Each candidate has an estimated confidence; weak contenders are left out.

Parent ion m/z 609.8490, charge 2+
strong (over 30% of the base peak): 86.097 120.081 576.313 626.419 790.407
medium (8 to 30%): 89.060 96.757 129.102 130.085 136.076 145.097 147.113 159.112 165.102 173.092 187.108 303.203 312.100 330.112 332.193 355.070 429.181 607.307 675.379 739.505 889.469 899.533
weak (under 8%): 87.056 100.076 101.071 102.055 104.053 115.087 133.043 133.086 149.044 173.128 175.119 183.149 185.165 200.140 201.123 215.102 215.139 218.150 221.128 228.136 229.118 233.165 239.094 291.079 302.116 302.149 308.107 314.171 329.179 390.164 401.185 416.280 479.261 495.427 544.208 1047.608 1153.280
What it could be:
- ATFC[+57.0215]LPIIGVK [99%]
Elemental formula: C57H95N13O14S
Calculated mass: 1217.6842 Da
Error: -0.6 ppm
Explained intensity: 42%
Residues whose order the peaks leave open: A1-T2, P6-I7, G9-V10
Identified fragments: 86.097 is imm L/I, 120.081 is imm F, 129.102 is y1-18, 130.085 is y1-17, 133.043 is imm C(cam), 145.097 is a2, 147.113 is y1, 173.092 is b2, 302.149 is b3-18, 303.203 is y3, 416.280 is y4, 626.419 is y6, 739.505 is y7, 899.533 is y8

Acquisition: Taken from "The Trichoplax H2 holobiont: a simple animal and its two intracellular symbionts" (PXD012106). The sample is from Trichoplax sp. H2. FASP digestion of pooled Trichoplax (10 or 30 animals), 0.8-3 ug peptide, nanoLC 75 cm C18 column with 460 min gradient, Q Exactive Plus. Recorded for this sample: material: whole animals. Proteins were cut into peptides with trypsin. Peptides were fragmented with HCD.